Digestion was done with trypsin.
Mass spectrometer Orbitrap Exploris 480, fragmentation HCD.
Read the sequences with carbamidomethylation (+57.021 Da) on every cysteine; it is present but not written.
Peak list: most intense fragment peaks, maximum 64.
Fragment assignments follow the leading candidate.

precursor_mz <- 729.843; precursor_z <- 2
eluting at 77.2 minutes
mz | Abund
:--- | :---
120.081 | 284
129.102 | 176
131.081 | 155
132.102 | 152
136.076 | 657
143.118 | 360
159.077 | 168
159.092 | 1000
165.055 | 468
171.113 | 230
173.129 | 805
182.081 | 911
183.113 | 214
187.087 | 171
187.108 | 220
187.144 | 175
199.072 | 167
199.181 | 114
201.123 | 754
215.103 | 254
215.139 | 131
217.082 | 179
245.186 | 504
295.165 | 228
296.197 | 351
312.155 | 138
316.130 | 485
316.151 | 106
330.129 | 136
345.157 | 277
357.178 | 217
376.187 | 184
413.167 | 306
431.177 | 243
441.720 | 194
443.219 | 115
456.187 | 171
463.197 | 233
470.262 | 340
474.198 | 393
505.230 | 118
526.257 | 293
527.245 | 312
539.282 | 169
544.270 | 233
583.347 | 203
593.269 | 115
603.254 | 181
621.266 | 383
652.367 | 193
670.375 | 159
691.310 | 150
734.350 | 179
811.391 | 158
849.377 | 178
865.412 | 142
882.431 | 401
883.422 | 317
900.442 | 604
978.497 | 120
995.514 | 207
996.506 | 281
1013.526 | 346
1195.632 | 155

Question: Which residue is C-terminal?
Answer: Tyrosine, Y.

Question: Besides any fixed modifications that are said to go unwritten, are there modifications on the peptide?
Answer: Negative.

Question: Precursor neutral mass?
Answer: M = (m/z − 1.00728) × 2 = 1457.671 Da.

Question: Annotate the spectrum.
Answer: 182.08 -> y1; 295.17 -> y2; 159.08 -> b2; 345.16 -> b3; 474.20 -> b4; 621.27 -> b5; 734.35 -> b6; 849.38 -> b7; 456.19 -> b4-H2O; 603.25 -> b5-H2O; 131.08 -> a2; 593.27 -> a5; 316.15 -> internal-VDT; 330.13 -> internal-DVD; 376.19 -> internal-FID; 431.18 -> internal-DVDT; 463.20 -> internal-WEF; 505.23 -> internal-EFID; 120.08 -> imm(F); 136.08 -> imm(Y); 159.09 -> imm(W)

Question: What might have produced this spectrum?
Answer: SAWEFIDVDTLY
Confidence: very strong
Other candidates: none found

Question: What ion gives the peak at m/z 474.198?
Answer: The signal at m/z 474.198 corresponds to b4, namely the first 4 residues (SAWE), charge 1+.